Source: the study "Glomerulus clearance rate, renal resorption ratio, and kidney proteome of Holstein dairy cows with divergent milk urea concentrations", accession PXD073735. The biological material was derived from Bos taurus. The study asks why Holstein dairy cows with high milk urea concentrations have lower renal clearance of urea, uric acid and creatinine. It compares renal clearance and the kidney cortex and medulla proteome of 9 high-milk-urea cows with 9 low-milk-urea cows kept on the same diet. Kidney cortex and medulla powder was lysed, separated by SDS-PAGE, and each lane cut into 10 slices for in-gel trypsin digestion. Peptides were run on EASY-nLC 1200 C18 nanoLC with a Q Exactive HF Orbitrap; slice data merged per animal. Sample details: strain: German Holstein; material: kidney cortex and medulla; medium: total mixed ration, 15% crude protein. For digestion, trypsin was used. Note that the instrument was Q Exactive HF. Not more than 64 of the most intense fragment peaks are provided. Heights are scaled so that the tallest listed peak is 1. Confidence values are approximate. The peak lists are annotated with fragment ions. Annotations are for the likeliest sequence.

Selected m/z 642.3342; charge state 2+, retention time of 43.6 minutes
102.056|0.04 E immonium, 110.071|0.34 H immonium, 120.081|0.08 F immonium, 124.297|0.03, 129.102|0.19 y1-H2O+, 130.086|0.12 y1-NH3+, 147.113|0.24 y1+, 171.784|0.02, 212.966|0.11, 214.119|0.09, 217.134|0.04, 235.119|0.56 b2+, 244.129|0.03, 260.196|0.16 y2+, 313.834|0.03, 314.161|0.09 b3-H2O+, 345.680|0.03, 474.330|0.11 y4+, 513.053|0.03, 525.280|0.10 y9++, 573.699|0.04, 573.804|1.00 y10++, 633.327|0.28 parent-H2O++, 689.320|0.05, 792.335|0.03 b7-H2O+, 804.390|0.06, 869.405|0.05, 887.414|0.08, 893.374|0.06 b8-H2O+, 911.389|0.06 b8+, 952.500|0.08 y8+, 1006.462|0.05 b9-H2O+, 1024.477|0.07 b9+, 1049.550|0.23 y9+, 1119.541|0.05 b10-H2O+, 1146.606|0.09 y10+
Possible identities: {"HPPFSEDTILK": "99%"}
Formula: C59H90N14O18
Precursor error: -1.5 ppm
Bonds covered: 7 of 10
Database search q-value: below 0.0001
Protein's organism: Bos taurus